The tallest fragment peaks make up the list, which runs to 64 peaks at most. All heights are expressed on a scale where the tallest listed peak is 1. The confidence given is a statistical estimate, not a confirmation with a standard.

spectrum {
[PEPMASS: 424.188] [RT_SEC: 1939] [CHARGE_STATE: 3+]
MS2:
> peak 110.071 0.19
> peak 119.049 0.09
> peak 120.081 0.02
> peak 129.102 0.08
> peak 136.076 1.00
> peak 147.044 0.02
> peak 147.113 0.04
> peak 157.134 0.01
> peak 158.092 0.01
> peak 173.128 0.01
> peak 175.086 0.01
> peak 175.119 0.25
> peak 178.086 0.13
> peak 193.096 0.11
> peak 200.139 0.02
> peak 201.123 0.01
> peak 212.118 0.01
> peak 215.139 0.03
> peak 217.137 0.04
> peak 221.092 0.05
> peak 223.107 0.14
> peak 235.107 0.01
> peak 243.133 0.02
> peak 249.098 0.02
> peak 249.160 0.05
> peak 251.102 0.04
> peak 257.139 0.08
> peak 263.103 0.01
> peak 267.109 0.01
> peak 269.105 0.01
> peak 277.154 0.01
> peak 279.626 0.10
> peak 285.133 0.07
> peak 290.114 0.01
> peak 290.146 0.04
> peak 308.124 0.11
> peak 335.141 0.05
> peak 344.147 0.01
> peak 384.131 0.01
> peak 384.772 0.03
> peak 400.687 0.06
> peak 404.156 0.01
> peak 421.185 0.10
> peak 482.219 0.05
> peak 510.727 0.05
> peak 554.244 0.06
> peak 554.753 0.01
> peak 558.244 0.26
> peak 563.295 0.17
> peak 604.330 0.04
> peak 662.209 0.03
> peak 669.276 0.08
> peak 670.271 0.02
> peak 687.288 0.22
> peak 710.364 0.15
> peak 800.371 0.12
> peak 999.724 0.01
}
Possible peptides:
1) YSGYLEHMDR | firm
PTMs: none; Formula: C55H79N15O18S; Monoisotopic mass: 1269.5448 Da; Intensity explained: 74%; Protein: Inactive peptidyl-prolyl cis-trans isomerase FKBP6 (FKBP6, O75344); Residues: 61-70; Taxon: Homo sapiens
Peak identities:
imm. Y	136.076
y4	558.244
y1	175.119
y5	687.288
imm. H	110.071
a2	223.107
y6	800.371
b3	308.124
int GY-CO	193.096
y4^2	279.626
y3	421.185
y5-H2O	669.276
y6^2	400.687
y9^2	554.244
y8^2	510.727
int YL-CO	249.160
y5-H2O^2	335.141
y7^2	482.219
int GY	221.092
y2	290.146
b2	251.102
int LE-CO	215.139
int EH-H2O	249.098
int LE	243.133
int YL	277.154
y5^2	344.147
int HMD	384.131
b3-H2O	290.114
y1-NH3	158.092
int HM	269.105
y3-NH3	404.156
int EH	267.109

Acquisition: Taxon: Homo sapiens. Peptides were produced with trypsin as the protease. Fragmented by HCD.